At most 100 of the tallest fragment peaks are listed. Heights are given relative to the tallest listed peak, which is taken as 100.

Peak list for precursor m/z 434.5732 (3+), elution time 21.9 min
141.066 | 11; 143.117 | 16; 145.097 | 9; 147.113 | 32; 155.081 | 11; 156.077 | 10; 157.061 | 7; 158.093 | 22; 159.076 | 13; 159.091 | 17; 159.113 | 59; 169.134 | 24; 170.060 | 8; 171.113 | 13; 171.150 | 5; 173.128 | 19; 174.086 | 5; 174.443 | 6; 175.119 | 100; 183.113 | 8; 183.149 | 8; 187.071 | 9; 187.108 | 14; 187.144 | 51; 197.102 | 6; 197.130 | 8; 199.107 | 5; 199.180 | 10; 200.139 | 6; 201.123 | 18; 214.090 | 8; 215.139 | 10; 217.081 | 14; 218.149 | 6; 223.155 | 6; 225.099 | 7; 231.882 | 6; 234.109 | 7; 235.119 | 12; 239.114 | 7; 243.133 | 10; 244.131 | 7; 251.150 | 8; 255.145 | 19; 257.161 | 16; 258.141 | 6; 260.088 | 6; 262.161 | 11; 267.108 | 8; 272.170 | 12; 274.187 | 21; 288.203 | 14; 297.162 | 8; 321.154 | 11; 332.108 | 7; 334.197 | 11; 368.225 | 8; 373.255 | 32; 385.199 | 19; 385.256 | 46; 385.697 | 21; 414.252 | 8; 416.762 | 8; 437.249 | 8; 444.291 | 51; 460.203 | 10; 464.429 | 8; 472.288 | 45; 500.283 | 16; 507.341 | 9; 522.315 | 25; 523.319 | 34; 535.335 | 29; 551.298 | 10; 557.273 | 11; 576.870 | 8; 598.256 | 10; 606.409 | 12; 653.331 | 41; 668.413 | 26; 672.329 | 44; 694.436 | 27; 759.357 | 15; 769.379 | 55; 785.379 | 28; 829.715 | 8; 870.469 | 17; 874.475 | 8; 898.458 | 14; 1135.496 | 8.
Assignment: GEIKSEDVAVVR - very high
Modified residues: none
Elemental formula: C55H96N16O20
Precursor error: -0.7 ppm
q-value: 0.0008
Source protein: Heat shock protein 78, mitochondrial (MMYC01_203000, A0A175W7R9)
Residues: 765-776
Observed mass: 1300.698 Da
Ion assignments: 158.093 [y1-NH3+]; 159.076 [a2+]; 175.119 [y1+]; 187.071 [b2+]; 257.161 [y2-NH3+]; 258.141 [b5++]; 274.187 [y2+]; 373.255 [y3+]; 444.291 [y4+]; 759.357 [b7+]

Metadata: In terms of species, the sample is from Madurella mycetomatis. The sample: strain: MM55; material: mycelia; treatment: iron limitation; time: 7 days; medium: iron-deplete yeast nitrogen base with glucose and glutamine, pH 6.5; extract: SDS lysate, FASP tryptic digest. The protein sample was treated with trypsin for digestion. Instrument: Q Exactive; fragmentation: HCD.